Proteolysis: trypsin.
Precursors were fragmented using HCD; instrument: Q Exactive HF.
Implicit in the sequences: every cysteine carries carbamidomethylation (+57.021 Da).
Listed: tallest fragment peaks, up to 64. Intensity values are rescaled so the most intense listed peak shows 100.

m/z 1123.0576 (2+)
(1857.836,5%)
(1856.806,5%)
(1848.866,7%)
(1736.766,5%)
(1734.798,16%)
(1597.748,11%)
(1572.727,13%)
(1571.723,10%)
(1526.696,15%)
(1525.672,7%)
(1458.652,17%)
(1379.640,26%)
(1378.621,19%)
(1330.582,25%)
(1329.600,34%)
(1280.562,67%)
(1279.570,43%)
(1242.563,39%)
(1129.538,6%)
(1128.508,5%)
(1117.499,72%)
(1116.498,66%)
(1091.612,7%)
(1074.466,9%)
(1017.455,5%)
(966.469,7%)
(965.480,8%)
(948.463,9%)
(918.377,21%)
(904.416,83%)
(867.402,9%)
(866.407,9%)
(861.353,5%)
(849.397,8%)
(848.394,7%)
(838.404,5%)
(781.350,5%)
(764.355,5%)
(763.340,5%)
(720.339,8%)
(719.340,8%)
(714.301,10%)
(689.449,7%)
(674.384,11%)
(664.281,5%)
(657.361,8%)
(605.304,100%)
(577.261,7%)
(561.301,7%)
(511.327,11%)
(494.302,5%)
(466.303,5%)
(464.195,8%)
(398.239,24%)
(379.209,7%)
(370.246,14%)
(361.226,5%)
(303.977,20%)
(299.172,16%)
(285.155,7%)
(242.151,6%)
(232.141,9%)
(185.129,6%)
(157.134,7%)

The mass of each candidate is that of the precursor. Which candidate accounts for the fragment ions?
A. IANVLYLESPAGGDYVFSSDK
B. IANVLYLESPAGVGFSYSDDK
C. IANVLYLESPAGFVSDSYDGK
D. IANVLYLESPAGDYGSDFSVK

The answer is B. Matched b and y ions: 12 for A, 16 for B, 12 for C and 12 for D.

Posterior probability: 99%
Peak identities:
| m/z | ion |
|---|---|
| 157.134 | a_2 |
| 185.129 | b_2 |
| 285.155 | int. ANV |
| 299.172 | b_3 |
| 370.246 | a_4 |
| 398.239 | b_4 |
| 464.195 | y_4 |
| 494.302 | b_5-NH3 |
| 511.327 | b_5 |
| 657.361 | b_6-NH3 |
| 674.384 | b_6 |
| 714.301 | y_6 |
| 861.353 | y_7 |
| 918.377 | y_8 |
| 1017.455 | y_9 |
| 1074.466 | y_10 |
| 1242.563 | y_12 |
| 1329.600 | y_13 |
| 1458.652 | y_14 |
| 1571.723 | y_15 |
| 1572.727 | y_15+i |
| 1734.798 | y_16 |